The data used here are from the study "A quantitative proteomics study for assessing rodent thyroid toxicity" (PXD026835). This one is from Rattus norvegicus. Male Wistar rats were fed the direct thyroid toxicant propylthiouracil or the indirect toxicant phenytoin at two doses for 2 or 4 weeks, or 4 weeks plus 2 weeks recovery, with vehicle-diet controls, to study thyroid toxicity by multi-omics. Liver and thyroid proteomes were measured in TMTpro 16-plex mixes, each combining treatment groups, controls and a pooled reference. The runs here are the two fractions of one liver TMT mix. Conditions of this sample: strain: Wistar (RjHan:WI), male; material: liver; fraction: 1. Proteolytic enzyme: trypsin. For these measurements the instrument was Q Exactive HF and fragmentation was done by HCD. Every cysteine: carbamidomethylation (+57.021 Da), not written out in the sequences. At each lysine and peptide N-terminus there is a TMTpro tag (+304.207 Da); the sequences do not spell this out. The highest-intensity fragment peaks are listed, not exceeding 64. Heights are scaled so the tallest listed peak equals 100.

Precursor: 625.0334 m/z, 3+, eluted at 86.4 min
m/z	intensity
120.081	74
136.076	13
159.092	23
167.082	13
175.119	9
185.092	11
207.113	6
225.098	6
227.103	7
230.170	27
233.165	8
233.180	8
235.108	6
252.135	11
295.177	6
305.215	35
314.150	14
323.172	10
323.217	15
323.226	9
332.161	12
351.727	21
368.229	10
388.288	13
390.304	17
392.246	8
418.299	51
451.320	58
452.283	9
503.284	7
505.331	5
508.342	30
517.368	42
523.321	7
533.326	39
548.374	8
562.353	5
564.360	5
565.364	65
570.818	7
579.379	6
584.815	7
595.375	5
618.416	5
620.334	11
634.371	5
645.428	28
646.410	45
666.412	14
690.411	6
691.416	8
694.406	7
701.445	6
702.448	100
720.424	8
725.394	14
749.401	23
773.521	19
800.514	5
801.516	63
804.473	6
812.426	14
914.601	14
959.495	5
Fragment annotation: 120.081 [Imm-F]; 207.113 [internal FS-CO]; 235.108 [internal FS]; 305.215 [tag ion]; 390.304 [a1]; 418.299 [b1]; 451.320 [y1]; 508.342 [y2]; 517.368 [b2]; 565.364 [y3]; 645.428 [b3]; 702.448 [b4]; 725.394 [y4]; 773.521 [a5]; 801.516 [b5]; 812.426 [y5]; 914.601 [b6]; 959.495 [y6]
Top hit: LVQGVIFSCGGK (high, 99%)
Explained intensity: 55% | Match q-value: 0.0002 | Protein: Long-chain-fatty-acid--CoA ligase 5 (Acsl5, O88813) | Protein positions: 314-325 | Order not fixed by the main ion series: none